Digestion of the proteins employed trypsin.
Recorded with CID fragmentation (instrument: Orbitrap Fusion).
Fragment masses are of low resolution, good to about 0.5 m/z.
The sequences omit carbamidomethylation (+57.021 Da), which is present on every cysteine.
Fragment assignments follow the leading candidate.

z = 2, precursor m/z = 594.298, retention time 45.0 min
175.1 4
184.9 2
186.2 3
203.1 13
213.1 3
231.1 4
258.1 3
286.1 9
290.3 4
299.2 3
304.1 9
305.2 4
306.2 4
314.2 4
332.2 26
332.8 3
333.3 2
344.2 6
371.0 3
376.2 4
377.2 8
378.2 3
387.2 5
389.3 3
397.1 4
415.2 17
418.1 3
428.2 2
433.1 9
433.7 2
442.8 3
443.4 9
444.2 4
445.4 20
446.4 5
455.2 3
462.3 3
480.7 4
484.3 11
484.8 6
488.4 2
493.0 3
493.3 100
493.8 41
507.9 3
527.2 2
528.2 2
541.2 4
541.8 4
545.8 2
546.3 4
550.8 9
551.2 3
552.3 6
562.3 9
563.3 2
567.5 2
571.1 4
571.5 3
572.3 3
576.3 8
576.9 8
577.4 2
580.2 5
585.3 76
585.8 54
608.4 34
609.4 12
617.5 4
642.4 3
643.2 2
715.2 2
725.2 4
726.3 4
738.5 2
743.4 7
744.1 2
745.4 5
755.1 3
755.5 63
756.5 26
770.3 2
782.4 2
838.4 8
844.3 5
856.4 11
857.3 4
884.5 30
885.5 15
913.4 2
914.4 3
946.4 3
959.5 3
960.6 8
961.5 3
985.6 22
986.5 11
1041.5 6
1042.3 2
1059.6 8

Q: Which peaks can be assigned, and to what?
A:
  493.3 y8 2+
  585.3 parent-H2O 2+
  755.5 y6
  608.4 y5
  884.5 y7
  332.2 y3
  756.5 y6 isotope
  985.6 y8
  445.4 y4
  415.2 b4-H2O
  885.5 y7 isotope
  203.1 b2
  609.4 y5 isotope
  856.4 b7
  986.5 y8 isotope
  484.3 y8-H2O 2+
  286.1 b3-H2O
  550.8 y9 2+
  433.1 b4
  304.1 b3
  562.3 b5-H2O
  838.4 b7-H2O
  743.4 b6
  1041.5 b9
  446.4 y4 isotope
  580.2 b5
  857.3 b7 isotope
  725.2 b6-H2O
  314.2 y3-H2O
  175.1 a2
  913.4 b8
  563.3 b5-H2O isotope
  1042.3 b9 isotope
  738.5 y6-NH3

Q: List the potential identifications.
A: SDTEFYLGKK
Assignment confidence: very strong

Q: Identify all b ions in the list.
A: b2, b3, b4, b5, b6, b7, b8 and b9.

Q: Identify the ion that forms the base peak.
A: The signal at m/z 493.3 is annotated y8 2+: the last 8 residues (TEFYLGKK), charge 2+.

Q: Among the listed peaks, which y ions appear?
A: y3, y4, y5, y6, y7, y8 and y9.